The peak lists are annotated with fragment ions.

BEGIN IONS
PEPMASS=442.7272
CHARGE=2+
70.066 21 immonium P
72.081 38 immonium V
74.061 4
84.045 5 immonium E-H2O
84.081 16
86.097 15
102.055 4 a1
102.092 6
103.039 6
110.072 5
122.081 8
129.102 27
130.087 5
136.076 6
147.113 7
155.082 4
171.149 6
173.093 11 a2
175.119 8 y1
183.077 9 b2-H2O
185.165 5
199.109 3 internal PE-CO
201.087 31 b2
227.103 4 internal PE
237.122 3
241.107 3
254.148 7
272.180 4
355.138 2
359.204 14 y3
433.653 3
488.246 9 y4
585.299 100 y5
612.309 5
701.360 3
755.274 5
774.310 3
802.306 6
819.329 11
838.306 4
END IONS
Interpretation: EAVPESPR (confident, 99%)
Calculated mass: 883.4399 Da; Bond coverage: 5 of 7; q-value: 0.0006; Protein match: 30 kDa heat shock protein (HSP30, P25619); Measured neutral mass: 883.440 Da

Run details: The study's record names Chlamydomonas reinhardtii and Saccharomyces cerevisiae. Sample conditions: material: cell lysate; medium: full medium with 2% glucose; extract: GFP-Trap co-immunoprecipitation, on-bead tryptic digest. Enzyme: trypsin. Spectra were acquired on Q Exactive HF. Fragment m/z values are singly charged equivalents where a charge could be assigned, and as recorded otherwise.